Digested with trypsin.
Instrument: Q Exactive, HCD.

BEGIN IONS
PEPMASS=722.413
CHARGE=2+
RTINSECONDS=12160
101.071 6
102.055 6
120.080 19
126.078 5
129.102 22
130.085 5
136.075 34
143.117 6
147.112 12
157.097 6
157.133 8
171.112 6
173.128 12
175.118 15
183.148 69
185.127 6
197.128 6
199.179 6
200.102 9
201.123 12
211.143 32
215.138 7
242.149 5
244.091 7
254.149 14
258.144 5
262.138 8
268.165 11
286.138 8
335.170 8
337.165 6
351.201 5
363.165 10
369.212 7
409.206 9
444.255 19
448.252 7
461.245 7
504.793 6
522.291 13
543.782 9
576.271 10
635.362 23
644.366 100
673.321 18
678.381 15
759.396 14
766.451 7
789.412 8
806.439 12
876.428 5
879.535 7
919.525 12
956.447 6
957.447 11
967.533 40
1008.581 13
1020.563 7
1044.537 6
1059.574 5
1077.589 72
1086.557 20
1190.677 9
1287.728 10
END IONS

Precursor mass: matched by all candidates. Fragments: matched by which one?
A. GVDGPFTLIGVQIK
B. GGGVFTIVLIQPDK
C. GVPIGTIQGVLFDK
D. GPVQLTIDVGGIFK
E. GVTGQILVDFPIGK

Answer: C
A count of matched b and y ions gives 4 for A, 2 for B, 15 for C, 3 for D and 5 for E.

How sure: 99%
Fragment ions: imm(Q) at 101.071; imm(F) at 120.080; a2 at 129.102; y1-NH3 at 130.085; internal-IG-CO at 143.117; y1 at 147.112; b2 at 157.097; internal-IG at 171.112; internal-PI-CO at 183.148; internal-VP at 197.128; internal-PI at 211.143; internal-TI at 215.138; internal-IQ at 242.149; b3 at 254.149; y2 at 262.138; internal-PIG at 268.165; internal-PIGT at 369.212; y3 at 409.206; y4 at 522.291; y12-H2O 2+ at 635.362; y12 2+ at 644.366; y6 at 678.381; b8 at 766.451; y7-NH3 at 789.412; y7 at 806.439; y8 at 919.525; y9 at 1020.563; y10-H2O at 1059.574; y10 at 1077.589; y11 at 1190.677; y12 at 1287.728